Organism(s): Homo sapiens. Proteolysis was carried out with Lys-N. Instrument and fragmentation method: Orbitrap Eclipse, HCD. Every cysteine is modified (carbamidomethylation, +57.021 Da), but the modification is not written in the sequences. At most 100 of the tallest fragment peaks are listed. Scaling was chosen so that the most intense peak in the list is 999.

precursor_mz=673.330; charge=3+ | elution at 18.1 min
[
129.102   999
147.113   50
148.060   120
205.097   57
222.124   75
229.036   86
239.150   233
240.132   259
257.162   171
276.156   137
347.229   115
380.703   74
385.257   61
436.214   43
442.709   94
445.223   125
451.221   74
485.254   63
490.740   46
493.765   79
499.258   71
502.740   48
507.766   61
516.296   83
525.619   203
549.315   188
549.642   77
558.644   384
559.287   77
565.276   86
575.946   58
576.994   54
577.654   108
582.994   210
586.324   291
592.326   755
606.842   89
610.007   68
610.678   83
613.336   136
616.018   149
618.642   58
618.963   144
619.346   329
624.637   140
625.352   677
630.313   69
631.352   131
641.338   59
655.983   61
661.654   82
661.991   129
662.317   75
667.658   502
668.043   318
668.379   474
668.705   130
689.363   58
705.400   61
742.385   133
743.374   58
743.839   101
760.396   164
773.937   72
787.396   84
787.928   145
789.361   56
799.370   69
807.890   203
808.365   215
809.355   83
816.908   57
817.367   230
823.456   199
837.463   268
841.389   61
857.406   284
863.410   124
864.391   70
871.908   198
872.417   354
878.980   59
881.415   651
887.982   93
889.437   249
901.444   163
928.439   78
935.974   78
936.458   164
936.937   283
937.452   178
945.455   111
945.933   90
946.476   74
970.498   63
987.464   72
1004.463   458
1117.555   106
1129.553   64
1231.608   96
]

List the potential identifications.
KQKGSEENLDEAREQKE (very strong)

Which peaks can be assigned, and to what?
{"148.060": "y1", "276.156": "y2", "689.363": "y5", "760.396": "y6", "380.703": "y6++", "889.437": "y7", "445.223": "y7++", "1004.463": "y8", "502.740": "y8++", "1117.555": "y9", "559.287": "y9++", "1231.608": "y10", "817.367": "y14++", "881.415": "y15++", "945.455": "y16++", "257.162": "b2", "385.257": "b3", "787.396": "b7", "901.444": "b8", "451.221": "b8++", "507.766": "b9++", "1129.553": "b10", "565.276": "b10++", "743.374": "b13++", "807.890": "b14++", "871.908": "b15++", "935.974": "b16++", "742.385": "y6-H2O", "872.417": "y7-NH3", "436.214": "y7-H2O++", "808.365": "y14-H2O++", "936.458": "y16-H2O++", "936.937": "y16-NH3++", "239.150": "b2-H2O", "240.132": "b2-NH3", "641.338": "b6-NH3", "442.709": "b8-NH3++", "499.258": "b9-NH3++", "799.370": "b14-NH3++", "863.410": "b15-NH3++", "667.658": "precursor-NH3+++"}

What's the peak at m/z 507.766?
The signal at m/z 507.766 is annotated b9++: the first 9 residues (KQKGSEENL), charge 2+.

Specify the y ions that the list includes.
y1, y2, y5, y6, y7, y8, y9, y10, y14, y15 and y16.